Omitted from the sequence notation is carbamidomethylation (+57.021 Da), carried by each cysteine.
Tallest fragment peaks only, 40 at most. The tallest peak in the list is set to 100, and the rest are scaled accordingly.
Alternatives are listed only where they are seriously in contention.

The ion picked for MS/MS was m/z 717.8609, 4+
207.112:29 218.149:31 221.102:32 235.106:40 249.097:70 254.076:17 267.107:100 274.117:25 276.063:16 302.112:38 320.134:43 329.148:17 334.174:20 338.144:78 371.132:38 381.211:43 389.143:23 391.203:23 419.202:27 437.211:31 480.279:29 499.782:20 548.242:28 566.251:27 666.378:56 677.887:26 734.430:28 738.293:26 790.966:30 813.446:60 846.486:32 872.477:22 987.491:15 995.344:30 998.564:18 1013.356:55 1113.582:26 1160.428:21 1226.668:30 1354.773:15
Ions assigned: 267.107 is b2+, 338.144 is b3+, 249.097 is b2-H2O+, 813.446 is y7+, 666.378 is y6+, 1013.356 is b9+, 320.134 is b3-H2O+, 381.211 is y3+, 235.106 is int. FS, 846.486 is y15-NH3++, 218.149 is y2+, 437.211 is b4+, 1226.668 is y11+, 790.966 is y14++, 995.344 is b9-H2O+, 480.279 is y4+, 207.112 is int. FS-CO, 734.430 is y13++, 548.242 is b5-H2O+, 566.251 is b5+, 419.202 is b4-H2O+, 738.293 is b7+, 1113.582 is y10+, 677.887 is y12++, 1160.428 is b10+, 334.174 is int. FSV, 499.782 is y9++, 998.564 is y9+, 276.063 is int. DC, 1354.773 is y12+
Candidate: EHAVEGDCDFQLLKLDGKFSVVYAK (confidence 0.99)
Mods: only the fixed ones
Mass error: -0.7 ppm
Protein match: Alpha-2-HS-glycoprotein (AHSG, P02765)
Location: 107-131
Species: Homo sapiens
Precursor neutral mass: 2867.414 Da

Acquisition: Biological source: Homo sapiens. Conditions of this sample: material: urine; method: MStern blot, Q Exactive, 75 min gradient, DDA. The digestion used trypsin. Ion dissociation was performed by HCD.